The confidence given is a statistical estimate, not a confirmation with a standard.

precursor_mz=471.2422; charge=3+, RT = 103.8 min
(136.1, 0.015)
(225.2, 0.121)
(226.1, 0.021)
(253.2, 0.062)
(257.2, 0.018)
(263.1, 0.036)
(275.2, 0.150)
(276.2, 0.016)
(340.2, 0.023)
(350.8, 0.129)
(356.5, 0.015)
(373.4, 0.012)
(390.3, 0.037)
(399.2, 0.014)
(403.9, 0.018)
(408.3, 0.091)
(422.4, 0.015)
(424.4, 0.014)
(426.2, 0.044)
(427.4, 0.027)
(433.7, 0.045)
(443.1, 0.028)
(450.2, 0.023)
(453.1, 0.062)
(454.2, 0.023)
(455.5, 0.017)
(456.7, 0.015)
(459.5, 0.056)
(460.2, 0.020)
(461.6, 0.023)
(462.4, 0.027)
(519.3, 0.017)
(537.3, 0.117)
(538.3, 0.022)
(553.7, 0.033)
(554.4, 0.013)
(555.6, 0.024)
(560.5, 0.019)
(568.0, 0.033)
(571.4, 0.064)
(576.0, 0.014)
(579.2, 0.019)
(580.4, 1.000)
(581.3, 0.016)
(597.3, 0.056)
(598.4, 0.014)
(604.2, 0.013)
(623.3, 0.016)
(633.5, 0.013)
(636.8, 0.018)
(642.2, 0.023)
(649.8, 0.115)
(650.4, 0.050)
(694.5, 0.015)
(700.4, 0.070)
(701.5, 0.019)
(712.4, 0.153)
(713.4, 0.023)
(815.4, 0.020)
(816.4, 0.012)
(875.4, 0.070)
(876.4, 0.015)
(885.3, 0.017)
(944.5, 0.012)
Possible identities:
* (+26.02)-ILSQEDYFDKK	85%
* anything else	15%
PTMs: an acetaldehyde adduct on the N-terminus; Calculated monoisotopic mass: 1410.7031 Da; Precursor mass error: +1.2 ppm; Cleavages seen: 7 of 10; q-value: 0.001; From protein: Transcriptional regulator SarA (sarA, A6QES8); Species: Staphylococcus aureus; Order not shown by the fragments: I1-L2, Q4-E5
Ion assignments: 580.4 (y9²⁺); 712.4 (b6); 275.2 (y2); 350.8 (y5²⁺); 225.2 (a2); 537.3 (y4); 408.3 (y6²⁺); 700.4 (y5); 875.4 (b7); 253.2 (b2); 597.3 (b5); 390.3 (y3); 450.2 (b4-H2O); 340.2 (b3); 713.4 (b6 M+1); 538.3 (y4 M+1); 815.4 (y6); 701.5 (y5 M+1); 876.4 (b7 M+1); 598.4 (b5 M+1); 816.4 (y6 M+1)

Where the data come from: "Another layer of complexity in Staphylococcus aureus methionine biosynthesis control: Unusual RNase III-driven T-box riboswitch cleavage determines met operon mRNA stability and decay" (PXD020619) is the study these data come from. The sample analysed here came from Staphylococcus aureus subsp. aureus str. Newman. enzyme=trypsin. Precursors were fragmented using CID. Fragment tolerance: 0.5 m/z.